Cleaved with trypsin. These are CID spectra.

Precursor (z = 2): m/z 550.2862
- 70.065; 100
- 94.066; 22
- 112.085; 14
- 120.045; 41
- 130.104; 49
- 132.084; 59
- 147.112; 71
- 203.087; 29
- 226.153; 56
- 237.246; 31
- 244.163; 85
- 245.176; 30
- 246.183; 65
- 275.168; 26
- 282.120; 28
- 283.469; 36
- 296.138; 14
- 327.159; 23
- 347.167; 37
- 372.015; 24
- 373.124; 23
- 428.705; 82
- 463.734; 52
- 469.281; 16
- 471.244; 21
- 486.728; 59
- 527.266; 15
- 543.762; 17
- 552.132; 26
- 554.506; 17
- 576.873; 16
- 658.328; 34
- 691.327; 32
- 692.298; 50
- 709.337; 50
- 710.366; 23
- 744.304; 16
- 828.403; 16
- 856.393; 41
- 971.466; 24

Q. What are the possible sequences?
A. SAHRQEFPK
Reliability: 98%

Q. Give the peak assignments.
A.
147.112,y1 +K
244.163,y2 +P
471.244,y7^2
296.138,b3 +SAH
709.337,b6 +RQE
856.393,b7 +F
428.705,b7^2
226.153,y2-H2O
691.327,b6-H2O
692.298,b6-NH3
828.403,a7
70.065,imm(P)

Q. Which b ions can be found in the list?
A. b3, b6 and b7.

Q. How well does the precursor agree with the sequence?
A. m/z calculated: 550.2858. Resulting error: +0.7 ppm.